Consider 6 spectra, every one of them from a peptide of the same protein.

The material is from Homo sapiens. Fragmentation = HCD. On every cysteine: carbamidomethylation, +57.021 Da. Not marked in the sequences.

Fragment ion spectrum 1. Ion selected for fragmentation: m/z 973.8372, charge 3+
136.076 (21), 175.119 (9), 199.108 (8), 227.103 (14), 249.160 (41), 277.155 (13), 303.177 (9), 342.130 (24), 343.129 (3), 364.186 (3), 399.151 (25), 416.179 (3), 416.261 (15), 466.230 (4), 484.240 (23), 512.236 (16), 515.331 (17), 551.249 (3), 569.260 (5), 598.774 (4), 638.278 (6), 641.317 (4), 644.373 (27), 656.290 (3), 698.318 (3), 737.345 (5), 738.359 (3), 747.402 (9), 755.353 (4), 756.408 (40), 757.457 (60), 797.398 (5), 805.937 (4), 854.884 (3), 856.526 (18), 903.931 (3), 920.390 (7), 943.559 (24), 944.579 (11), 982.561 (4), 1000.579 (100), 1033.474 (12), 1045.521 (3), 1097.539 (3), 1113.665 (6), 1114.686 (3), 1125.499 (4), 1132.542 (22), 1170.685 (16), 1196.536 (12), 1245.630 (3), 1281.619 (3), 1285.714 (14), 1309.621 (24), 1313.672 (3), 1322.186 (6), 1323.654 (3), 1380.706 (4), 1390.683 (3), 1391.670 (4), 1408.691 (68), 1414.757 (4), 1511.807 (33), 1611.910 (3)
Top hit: YISTFNFDHALVPEDGIGSVIEVLQR (very strong)
Peak annotations: 175.119 (y1), 303.177 (y2), 416.261 (y3), 515.331 (y4), 644.373 (y5), 757.457 (y6), 856.526 (y7), 943.559 (y8), 1000.579 (y9), 1113.665 (y10), 1170.685 (y11), 1285.714 (y12), 1414.757 (y13), 1511.807 (y14), 756.408 (y14^2), 805.937 (y15^2), 1322.186 (y24^2), 277.155 (b2), 364.186 (b3), 1125.499 (b9), 1196.536 (b10), 598.774 (b10^2), 1309.621 (b11), 1408.691 (b12), 982.561 (y9-18), 747.402 (y14-18^2), 1313.672 (y24-17^2), 1390.683 (b12-18), 1391.670 (b12-17), 249.160 (a2), 199.108 (PE-28 internal), 227.103 (PE internal), 342.130 (PED internal), 399.151 (PEDG internal), 512.236 (PEDGI internal), 569.260 (PEDGIG internal), 136.076 (imm(Y))

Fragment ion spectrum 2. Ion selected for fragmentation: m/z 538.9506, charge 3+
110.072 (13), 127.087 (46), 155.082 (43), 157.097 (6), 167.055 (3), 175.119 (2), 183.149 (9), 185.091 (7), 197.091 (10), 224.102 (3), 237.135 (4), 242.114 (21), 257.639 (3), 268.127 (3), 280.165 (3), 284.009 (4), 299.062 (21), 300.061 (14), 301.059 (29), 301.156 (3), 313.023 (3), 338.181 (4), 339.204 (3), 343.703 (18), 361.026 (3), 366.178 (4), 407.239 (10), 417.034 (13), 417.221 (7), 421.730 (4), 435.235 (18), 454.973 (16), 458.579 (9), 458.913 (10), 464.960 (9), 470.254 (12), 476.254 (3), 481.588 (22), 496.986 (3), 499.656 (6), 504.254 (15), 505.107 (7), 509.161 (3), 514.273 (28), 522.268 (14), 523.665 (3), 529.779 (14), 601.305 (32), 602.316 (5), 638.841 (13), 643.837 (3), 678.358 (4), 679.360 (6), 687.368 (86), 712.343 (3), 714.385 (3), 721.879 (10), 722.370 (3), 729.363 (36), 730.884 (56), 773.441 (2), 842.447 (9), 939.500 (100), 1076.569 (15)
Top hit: GPSPTVHPIQSPQNR (very strong)
Peak annotations: 175.119 (y1), 417.221 (y3), 514.273 (y4), 257.639 (y4^2), 601.305 (y5), 301.156 (y5^2), 729.363 (y6), 842.447 (y7), 421.730 (y7^2), 939.500 (y8), 470.254 (y8^2), 1076.569 (y9), 638.841 (y11^2), 687.368 (y12^2), 458.579 (y12^3), 730.884 (y13^2), 155.082 (b2), 242.114 (b3), 712.343 (y6-17), 529.779 (y9-18^2), 678.358 (y12-18^2), 721.879 (y13-18^2), 722.370 (y13-17^2), 224.102 (b3-18), 127.087 (a2), 157.097 (PS-28 internal), 185.091 (PS internal), 237.135 (VH internal), 338.181 (TVH internal), 339.204 (PIQ internal), 435.235 (PTVH internal), 110.072 (imm(H)), 458.913 (y12^3 M+1)

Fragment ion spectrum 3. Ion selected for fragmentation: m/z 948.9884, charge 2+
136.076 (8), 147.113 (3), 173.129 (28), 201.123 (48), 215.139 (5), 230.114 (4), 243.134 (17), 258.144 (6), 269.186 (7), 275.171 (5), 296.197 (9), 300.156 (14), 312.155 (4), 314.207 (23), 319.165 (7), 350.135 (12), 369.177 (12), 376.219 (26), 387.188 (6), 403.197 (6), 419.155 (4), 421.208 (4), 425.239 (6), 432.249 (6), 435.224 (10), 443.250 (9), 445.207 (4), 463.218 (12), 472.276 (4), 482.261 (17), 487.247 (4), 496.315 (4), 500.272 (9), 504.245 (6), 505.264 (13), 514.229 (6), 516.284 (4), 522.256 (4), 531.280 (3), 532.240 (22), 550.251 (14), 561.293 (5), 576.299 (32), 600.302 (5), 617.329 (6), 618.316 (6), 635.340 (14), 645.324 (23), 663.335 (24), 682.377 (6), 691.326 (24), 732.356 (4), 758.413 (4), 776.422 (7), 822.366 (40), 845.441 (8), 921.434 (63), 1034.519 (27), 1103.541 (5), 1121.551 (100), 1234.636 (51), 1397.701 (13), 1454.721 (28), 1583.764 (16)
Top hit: SLIEGYISIVMDAETQK (very strong)
Peak annotations: 147.113 (y1), 275.171 (y2), 376.219 (y3), 505.264 (y4), 576.299 (y5), 691.326 (y6), 822.366 (y7), 921.434 (y8), 1034.519 (y9), 1121.551 (y10), 1234.636 (y11), 1397.701 (y12), 1454.721 (y13), 1583.764 (y14), 201.123 (b2), 314.207 (b3), 443.250 (b4), 500.272 (b5), 663.335 (b6), 776.422 (b7), 258.144 (y2-17), 487.247 (y4-18), 1103.541 (y10-18), 296.197 (b3-18), 425.239 (b4-18), 482.261 (b5-18), 645.324 (b6-18), 758.413 (b7-18), 845.441 (b8-18), 173.129 (a2), 472.276 (a5), 635.340 (a6), 215.139 (IE-28 internal), 230.114 (TQ internal), 243.134 (IE internal), 300.156 (IEG internal), 350.135 (EGY internal), 421.208 (GYIS internal), 463.218 (IEGY internal), 136.076 (imm(Y))

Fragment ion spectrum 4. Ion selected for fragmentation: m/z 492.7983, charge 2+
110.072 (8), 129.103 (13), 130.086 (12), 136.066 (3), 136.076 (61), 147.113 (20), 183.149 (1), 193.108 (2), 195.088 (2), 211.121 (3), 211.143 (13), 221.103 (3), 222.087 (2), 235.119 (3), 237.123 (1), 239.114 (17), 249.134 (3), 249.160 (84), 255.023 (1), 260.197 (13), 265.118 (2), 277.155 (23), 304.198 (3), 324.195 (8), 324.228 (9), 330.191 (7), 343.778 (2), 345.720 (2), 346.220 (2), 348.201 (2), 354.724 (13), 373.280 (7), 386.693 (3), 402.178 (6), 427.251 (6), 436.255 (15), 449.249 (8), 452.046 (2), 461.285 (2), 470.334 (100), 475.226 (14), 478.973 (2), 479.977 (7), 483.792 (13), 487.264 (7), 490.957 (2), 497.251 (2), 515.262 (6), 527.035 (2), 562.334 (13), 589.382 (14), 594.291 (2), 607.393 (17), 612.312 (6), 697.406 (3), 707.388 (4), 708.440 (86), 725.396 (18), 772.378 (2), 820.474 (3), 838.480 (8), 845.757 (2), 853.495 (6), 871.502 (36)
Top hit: LYTHPLIK (very strong)
Peak annotations: 147.113 (y1), 260.197 (y2), 373.280 (y3), 470.334 (y4), 607.393 (y5), 304.198 (y5^2), 708.440 (y6), 354.724 (y6^2), 871.502 (y7), 436.255 (y7^2), 277.155 (b2), 515.262 (b4), 612.312 (b5), 725.396 (b6), 838.480 (b7), 129.103 (y1-18), 130.086 (y1-17), 345.720 (y6-18^2), 853.495 (y7-18), 427.251 (y7-18^2), 497.251 (b4-18), 707.388 (b6-18), 820.474 (b7-18), 249.160 (a2), 487.264 (a4), 697.406 (a6), 483.792 (prec-18^2), 183.149 (PL-28 internal), 211.121 (TH-28 internal), 211.143 (PL internal), 221.103 (TH-18 internal), 235.119 (HP internal), 237.123 (YT-28 internal), 239.114 (TH internal), 265.118 (YT internal), 324.228 (PLI internal), 348.201 (HPL internal), 402.178 (YTH internal), 449.249 (THPL internal), 461.285 (HPLI internal), 110.072 (imm(H)), 136.076 (imm(Y))

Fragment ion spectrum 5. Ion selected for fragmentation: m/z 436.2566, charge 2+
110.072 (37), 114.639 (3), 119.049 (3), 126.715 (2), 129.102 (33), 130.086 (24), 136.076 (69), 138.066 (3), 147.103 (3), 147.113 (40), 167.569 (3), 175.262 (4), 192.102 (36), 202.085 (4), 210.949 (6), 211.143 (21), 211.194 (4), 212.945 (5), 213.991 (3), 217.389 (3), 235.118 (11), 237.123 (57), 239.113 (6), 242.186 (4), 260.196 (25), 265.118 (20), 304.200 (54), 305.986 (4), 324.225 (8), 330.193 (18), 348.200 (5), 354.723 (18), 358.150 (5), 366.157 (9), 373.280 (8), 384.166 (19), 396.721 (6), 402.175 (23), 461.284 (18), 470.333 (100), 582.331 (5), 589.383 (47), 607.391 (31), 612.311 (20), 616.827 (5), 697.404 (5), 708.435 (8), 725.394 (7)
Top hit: YTHPLIK (very strong)
Peak annotations: 147.113 (y1), 260.196 (y2), 373.280 (y3), 470.333 (y4), 607.391 (y5), 304.200 (y5^2), 708.435 (y6), 354.723 (y6^2), 265.118 (b2), 402.175 (b3), 612.311 (b5), 725.394 (b6), 129.102 (y1-18), 130.086 (y1-17), 242.186 (y2-18), 384.166 (b3-18), 237.123 (a2), 697.404 (a6), 211.143 (PL internal), 235.118 (HP internal), 239.113 (TH internal), 324.225 (PLI internal), 348.200 (HPL internal), 461.284 (HPLI internal), 110.072 (imm(H)), 136.076 (imm(Y))

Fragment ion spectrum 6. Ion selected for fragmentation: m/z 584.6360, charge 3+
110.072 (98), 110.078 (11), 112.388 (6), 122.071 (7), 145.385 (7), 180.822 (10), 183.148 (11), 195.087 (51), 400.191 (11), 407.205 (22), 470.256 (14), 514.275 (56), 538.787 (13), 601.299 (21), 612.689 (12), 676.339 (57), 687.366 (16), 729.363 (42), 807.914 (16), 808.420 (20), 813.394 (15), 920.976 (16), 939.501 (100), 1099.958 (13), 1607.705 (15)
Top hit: HGPSPTVHPIQSPQNR (very strong)
Peak annotations: 514.275 (y4), 601.299 (y5), 729.363 (y6), 939.501 (y8), 470.256 (y8^2), 538.787 (y9^2), 687.366 (y12^2), 807.914 (y15^2), 195.087 (b2), 676.339 (b7), 813.394 (b8), 407.205 (b8^2), 400.191 (y3-17), 110.072 (imm(H)), 808.420 (y15^2 M+1)

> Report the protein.
Cytosolic arginine sensor for mTORC1 subunit 1 (CASTOR1, Q8WTX7).

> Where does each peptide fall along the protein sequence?
LYTHPLIK (22-29), YTHPLIK (23-29), HGPSPTVHPIQSPQNR (168-183), GPSPTVHPIQSPQNR (169-183), SLIEGYISIVMDAETQK (231-247), YISTFNFDHALVPEDGIGSVIEVLQR (297-322).

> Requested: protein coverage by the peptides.
The peptides cover 67 of the 329 residues, i.e. 20%.